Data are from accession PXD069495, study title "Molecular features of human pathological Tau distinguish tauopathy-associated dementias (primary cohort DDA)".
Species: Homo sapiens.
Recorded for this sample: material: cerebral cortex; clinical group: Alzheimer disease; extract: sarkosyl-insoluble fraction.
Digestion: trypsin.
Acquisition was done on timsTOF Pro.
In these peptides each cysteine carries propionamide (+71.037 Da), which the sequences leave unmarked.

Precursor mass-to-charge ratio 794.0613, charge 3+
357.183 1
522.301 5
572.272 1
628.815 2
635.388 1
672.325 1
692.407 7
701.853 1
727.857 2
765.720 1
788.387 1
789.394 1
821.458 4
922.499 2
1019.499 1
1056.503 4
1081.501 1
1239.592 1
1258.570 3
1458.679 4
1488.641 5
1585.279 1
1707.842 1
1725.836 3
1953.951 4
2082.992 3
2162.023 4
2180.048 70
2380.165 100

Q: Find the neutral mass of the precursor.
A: 2379.162 Da, from (m/z − 1.00728) × 3.

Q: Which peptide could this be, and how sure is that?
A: SLPELDRDKSDSDTEGLLFSR (99%)

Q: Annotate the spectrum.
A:
mz,ion
2380.165,parent+
2180.048,y19+
692.407,y6+
522.301,y4+
1953.951,y17+
821.458,y7+
1458.679,b13+
2162.023,y19-H2O+
1725.836,y15+
2082.992,y18+
628.815,b11++
922.499,y8+
727.857,y13++
635.388,y5+
672.325,b12++
1239.592,y11+
1707.842,y15-H2O+
788.387,parent-NH3+++

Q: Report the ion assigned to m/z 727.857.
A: m/z 727.857 is y13++: the last 13 residues (KSDSDTEGLLFSR), charge 2+.

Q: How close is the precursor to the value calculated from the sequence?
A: By calculation the m/z is 794.0591, which means an error of +2.8 ppm.

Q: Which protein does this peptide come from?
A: Band 4.1-like protein 1 (EPB41L1, Q9H4G0), residues 639 to 659.